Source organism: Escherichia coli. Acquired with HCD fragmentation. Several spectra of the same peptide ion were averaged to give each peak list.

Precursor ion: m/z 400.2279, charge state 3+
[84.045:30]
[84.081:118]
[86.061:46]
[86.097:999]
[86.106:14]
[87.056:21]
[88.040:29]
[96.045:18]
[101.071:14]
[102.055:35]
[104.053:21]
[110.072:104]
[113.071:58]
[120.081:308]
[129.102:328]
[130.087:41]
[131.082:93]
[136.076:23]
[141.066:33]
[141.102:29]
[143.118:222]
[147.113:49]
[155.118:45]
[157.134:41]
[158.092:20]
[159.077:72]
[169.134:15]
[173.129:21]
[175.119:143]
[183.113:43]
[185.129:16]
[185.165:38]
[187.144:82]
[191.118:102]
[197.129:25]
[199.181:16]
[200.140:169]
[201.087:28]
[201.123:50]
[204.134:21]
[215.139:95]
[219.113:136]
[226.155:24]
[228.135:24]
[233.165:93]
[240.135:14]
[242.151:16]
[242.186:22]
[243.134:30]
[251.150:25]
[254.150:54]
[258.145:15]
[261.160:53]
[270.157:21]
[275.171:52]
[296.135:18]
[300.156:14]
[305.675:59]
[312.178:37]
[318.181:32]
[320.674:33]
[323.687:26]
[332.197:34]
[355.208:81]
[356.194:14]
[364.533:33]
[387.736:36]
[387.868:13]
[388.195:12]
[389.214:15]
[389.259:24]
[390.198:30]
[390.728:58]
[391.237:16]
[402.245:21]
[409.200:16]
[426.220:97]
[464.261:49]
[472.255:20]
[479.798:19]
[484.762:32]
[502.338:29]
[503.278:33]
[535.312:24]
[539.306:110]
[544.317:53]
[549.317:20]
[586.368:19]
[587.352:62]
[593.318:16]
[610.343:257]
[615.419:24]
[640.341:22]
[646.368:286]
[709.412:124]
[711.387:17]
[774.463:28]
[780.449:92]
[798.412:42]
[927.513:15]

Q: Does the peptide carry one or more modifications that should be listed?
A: No modification to report.

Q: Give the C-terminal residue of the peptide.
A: Arginine [R].

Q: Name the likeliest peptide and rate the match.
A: GTIFAVALNHR
How sure: 0.99

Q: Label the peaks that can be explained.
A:
86.097,L/I immonium
87.056,N immonium
110.072,H immonium
120.081,F immonium
131.082,a2
141.066,b2-H2O
157.134,int. AL-CO
158.092,y1-NH3
159.077,b2
175.119,y1
185.129,int. AL
187.144,int. TI-CO
191.118,int. FA-CO
197.129,int. TI-H2O
200.140,int. LN-CO
215.139,int. TI
219.113,int. FA
228.135,int. LN
233.165,int. IF-CO
242.151,int. AVA
254.150,b3-H2O
261.160,int. IF
270.157,y4++
305.675,y5++
312.178,y2
318.181,int. FAV
332.197,int. IFA
355.208,y6++
389.214,int. FAVA
390.728,y7++
426.220,y3
464.261,y8++
472.255,b5-H2O
539.306,y4
593.318,y5-NH3
610.343,y5
709.412,y6
780.449,y7
927.513,y8

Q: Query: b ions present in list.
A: b2.

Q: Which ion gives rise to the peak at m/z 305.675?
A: The peak at m/z 305.675 is assigned to y5++, which represents the last 5 residues (ALNHR), charge 2+.

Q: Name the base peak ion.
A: Peak m/z 86.097 -> L/I immonium: the immonium ion of leucine or isoleucine.